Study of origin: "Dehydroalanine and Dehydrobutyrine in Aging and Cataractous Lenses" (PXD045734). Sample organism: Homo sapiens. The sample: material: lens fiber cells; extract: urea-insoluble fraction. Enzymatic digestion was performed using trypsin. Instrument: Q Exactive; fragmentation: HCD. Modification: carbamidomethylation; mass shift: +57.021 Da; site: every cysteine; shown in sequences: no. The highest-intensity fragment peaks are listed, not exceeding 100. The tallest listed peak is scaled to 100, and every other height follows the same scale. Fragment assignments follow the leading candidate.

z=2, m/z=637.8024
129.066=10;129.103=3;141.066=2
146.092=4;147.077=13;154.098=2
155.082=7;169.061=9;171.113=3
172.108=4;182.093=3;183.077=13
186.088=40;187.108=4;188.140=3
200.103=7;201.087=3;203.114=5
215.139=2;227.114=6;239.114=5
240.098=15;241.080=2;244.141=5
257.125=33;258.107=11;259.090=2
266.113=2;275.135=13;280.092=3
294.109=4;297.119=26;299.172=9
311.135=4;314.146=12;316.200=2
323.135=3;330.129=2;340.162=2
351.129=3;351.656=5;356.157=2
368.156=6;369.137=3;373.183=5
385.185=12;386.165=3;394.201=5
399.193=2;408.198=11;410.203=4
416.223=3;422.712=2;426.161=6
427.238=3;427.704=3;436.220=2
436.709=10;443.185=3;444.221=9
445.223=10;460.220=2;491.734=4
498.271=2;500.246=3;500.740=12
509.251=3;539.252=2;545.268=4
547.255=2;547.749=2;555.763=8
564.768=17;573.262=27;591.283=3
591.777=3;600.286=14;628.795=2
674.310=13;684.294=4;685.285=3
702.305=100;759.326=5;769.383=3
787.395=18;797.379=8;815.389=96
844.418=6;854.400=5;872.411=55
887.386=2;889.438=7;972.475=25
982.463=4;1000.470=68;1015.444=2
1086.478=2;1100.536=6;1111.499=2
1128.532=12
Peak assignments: y2 (147.077), y3 (275.135), y5 (460.220), b2 (244.141), b3 (373.183), b4 (444.221), b5 (573.262), b6 (702.305), b6^2 (351.656), b7 (815.389), b7^2 (408.198), b8 (872.411), b8^2 (436.709), b9 (1000.470), b9^2 (500.740), b10 (1128.532), b10^2 (564.768), b11^2 (600.286), y2-H2O (129.066), y3-H2O (257.125), y3-NH3 (258.107), y4-H2O (385.185), y4-NH3 (386.165), y5-NH3 (443.185), b2-NH3 (227.114), b3-NH3 (356.157), b6-H2O (684.294), b6-NH3 (685.285), b7-H2O (797.379), b7-H2O^2 (399.193), b8-H2O (854.400), b8-H2O^2 (427.704), b9-H2O (982.463), b9-H2O^2 (491.734), b10-NH3 (1111.499), b10-H2O^2 (555.763), b11-H2O^2 (591.283), b11-NH3^2 (591.777), a4 (416.223), a5 (545.268), a6 (674.310), a7 (787.395), a8 (844.418), a9 (972.475), a10 (1100.536), p-H2O^2 (628.795), internal LG (171.113), internal QA-CO (172.108), internal EA-H2O (183.077), internal GQ (186.088), internal QA (200.103), internal EA (201.087), internal EE-H2O (241.080), internal EE (259.090), internal LGQ (299.172), internal GQQ (314.146), internal EAE (330.129)
Candidate: SREAEELGQQAG, probability 0.99
Chemical formula: C50H83N17O22 | Calculated mass: 1273.5899 Da | Intensity explained: 81% | Bond coverage: 10 of 11 | Protein: Gap junction alpha-8 protein (GJA8, P48165) | Organism: Homo sapiens | Measured neutral mass: 1273.590 Da | Peptide ends: one end was not made by the enzyme